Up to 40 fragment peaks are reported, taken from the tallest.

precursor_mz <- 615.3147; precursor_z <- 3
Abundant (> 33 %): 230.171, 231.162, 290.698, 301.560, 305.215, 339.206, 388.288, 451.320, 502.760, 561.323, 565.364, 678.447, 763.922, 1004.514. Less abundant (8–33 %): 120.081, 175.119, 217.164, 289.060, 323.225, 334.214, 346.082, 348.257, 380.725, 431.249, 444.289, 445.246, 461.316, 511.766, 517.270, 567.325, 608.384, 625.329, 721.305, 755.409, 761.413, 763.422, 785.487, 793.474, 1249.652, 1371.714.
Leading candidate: [TMTpro]-RFS[Phospho]M[Oxidation]EDLNK[TMTpro]
Chance of being right: 99%
Modifications: a TMTpro tag on the N-terminus, phosphorylation on S3, oxidation on M4 and a TMTpro tag on K9
Monoisotopic mass: 1842.9196 Da
Precursor error: +1.4 ppm
Share of listed intensity explained: 36%
Bonds covered: 6 of 8
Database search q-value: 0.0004
Species: Mus musculus
Observed mass: 1842.922 Da
Peak labels:
* 451.320 = y1
* 565.364 = y2
* 678.447 = y3
* 793.474 = y4
* 461.316 = b1
* 231.162 = b1 2+
* 608.384 = b2
* 339.206 = b3-H3PO4 2+
* 120.081 = imm. F
* 305.215 = intact tag

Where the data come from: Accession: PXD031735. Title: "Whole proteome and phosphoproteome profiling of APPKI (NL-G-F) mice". The origin of the sample is Mus musculus. Experimental condition: material: brain. Peptides were produced with trypsin as the protease. Spectra from Q Exactive HF, fragmentation method HCD.